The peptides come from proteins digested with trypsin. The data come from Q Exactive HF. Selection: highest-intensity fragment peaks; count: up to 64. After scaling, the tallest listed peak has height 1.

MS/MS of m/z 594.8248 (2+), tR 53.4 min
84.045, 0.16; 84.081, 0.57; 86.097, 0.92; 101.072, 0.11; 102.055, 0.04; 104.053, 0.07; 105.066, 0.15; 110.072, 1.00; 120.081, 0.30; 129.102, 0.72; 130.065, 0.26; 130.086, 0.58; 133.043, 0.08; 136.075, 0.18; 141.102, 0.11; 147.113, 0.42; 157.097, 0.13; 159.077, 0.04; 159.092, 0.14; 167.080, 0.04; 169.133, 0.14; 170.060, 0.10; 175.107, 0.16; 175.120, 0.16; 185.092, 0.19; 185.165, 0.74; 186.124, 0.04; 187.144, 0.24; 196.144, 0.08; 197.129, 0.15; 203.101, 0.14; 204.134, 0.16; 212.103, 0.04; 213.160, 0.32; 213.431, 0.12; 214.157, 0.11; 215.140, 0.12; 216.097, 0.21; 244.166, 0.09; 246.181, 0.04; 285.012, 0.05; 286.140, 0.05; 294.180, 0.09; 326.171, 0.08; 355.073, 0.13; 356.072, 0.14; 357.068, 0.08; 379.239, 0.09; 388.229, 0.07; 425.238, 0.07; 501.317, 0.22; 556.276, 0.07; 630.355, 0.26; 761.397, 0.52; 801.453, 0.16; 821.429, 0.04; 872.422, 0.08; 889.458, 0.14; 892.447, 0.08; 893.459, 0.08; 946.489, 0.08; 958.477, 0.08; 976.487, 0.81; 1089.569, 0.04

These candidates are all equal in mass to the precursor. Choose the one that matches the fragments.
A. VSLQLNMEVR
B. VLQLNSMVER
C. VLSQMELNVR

Candidate C.

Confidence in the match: 0.99
Identified fragments: immonium E-H2O at 84.045 | immonium L/I at 86.097 | immonium Q at 101.072 | immonium E at 102.055 | immonium M at 104.053 | y1 at 175.120 | a2 at 185.165 | b2 at 213.160 | y3 at 388.229 | y4 at 501.317 | y5 at 630.355 | y6 at 761.397 | y7-NH3 at 872.422 | y7 at 889.458 | y8-H2O at 958.477 | y8 at 976.487 | y9 at 1089.569